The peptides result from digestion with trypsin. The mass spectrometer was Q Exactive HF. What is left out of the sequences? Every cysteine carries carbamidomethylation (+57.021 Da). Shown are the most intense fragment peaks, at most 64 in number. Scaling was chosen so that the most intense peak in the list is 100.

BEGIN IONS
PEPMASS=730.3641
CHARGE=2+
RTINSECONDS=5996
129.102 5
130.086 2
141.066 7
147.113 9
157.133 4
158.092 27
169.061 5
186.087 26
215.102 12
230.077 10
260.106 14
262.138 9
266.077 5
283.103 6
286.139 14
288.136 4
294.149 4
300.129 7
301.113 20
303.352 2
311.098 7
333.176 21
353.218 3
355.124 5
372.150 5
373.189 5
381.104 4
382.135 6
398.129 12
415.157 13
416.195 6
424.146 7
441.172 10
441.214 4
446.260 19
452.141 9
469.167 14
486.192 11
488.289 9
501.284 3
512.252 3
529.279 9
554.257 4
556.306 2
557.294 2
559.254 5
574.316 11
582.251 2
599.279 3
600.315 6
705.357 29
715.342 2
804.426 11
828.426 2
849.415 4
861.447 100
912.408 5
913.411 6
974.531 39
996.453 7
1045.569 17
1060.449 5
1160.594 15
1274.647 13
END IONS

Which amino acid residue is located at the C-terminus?
K (lysine).

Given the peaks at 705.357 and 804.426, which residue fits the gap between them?
The match is valine (V): gap 99.069, residue mass 99.068.

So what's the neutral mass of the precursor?
Evaluating 2 × (m/z − 1.00728) gives 1458.714 Da.

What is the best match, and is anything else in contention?
1) NANDAIGVMQIADK (prob. 0.99)

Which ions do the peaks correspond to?
y1 +K at 147.113 | y2 +D at 262.138 | y3 +A at 333.176 | y4 +I at 446.260 | y5 +Q at 574.316 | y6 +M at 705.357 | y7 +V at 804.426 | y8 +G at 861.447 | y9 +I at 974.531 | y10 +A at 1045.569 | y11 +D at 1160.594 | y12 +N at 1274.647 | b2 +NA at 186.087 | b3 +N at 300.129 | b4 +D at 415.157 | b5 +A at 486.192 | b6 +I at 599.279 | y1-H2O at 129.102 | y1-NH3 at 130.086 | y5-H2O at 556.306 | y5-NH3 at 557.294 | b2-NH3 at 169.061 | b3-NH3 at 283.103 | b4-NH3 at 398.129 | b5-NH3 at 469.167 | b6-NH3 at 582.251 | b10-H2O at 996.453 | a2 at 158.092 | int ND at 230.077 | int MQ at 260.106 | int GVM at 288.136 | int AND at 301.113 | int ANDA at 372.150 | int MQI at 373.189 | int GVMQ at 416.195